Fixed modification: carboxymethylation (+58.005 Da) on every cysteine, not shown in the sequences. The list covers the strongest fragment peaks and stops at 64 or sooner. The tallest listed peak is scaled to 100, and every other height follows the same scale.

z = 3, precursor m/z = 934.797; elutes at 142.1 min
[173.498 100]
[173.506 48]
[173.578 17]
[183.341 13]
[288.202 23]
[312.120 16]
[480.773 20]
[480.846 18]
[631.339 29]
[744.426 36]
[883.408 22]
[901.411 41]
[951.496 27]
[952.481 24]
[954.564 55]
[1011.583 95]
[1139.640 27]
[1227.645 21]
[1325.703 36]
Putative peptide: ELGCGGALAAPGGAFFGEGAGPILLDDLR
Conf.: fairly confident, 90%
Modified residues: only the fixed ones
Formula: C124H192N32O40S
Backbone bonds with an ion: 8 of 28
Neutral mass: 2801.369 Da
Peaks accounted for: y(9) (1011.583); y(8) (954.564); b(10) (901.411); y(13) (1325.703); y(6) (744.426); y(5) (631.339); y(11) (1139.640); y(19)++ (951.496); y(2) (288.202); b(10)-H2O (883.408)

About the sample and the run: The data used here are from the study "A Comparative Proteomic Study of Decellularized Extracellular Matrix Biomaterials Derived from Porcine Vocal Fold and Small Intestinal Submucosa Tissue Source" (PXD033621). In terms of species, the sample is from Sus scrofa. Recorded for this sample: material: vocal fold; treatment: native (not decellularized). The protein sample was treated with trypsin for digestion. The mass spectrometer was Orbitrap Fusion.